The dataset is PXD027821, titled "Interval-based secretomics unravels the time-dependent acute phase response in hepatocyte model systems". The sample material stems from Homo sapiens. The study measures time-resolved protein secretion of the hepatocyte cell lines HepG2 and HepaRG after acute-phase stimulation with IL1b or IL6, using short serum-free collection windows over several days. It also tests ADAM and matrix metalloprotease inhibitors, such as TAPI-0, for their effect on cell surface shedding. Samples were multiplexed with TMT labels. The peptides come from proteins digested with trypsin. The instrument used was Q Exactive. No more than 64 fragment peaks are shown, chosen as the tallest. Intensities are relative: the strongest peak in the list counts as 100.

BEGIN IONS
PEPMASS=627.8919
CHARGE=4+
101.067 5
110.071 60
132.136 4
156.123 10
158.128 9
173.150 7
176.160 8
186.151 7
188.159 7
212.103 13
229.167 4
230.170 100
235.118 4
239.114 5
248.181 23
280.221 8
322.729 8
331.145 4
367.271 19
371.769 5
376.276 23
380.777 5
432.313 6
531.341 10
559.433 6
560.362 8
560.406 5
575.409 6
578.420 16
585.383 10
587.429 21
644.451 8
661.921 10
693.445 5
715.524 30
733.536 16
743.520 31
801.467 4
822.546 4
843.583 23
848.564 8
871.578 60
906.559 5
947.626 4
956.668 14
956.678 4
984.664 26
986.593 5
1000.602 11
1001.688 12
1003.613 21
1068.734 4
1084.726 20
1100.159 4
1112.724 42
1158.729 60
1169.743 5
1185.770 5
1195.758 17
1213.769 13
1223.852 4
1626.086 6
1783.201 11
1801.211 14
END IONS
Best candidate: [TMT6plex]-K[TMT6plex]GVQLQTHPNVDK[TMT6plex]K[TMT6plex]
Estimated confidence: 0.99
Calculated mass: 2507.5359 Da | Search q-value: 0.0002 | Source protein: Coatomer subunit delta (ARCN1, P48444) | Measured neutral mass: 2507.538 Da
Identified fragments: 110.071 is imm H | 212.103 is int(PN) | 230.170 is intact tag | 235.118 is int(HP) | 239.114 is int(TH) | 322.729 is b2^2 | 367.271 is y2^2 | 376.276 is y1 | 531.341 is y5^2 | 559.433 is a1 | 587.429 is b1 | 644.451 is b2 | 715.524 is a3 | 733.536 is y2 | 743.520 is b3 | 843.583 is a4 | 848.564 is y3 | 871.578 is b4 | 947.626 is y4 | 956.668 is a5 | 984.664 is b5 | 1084.726 is a6 | 1112.724 is b6 | 1158.729 is y6 | 1185.770 is a7 | 1195.758 is b7-H2O | 1213.769 is b7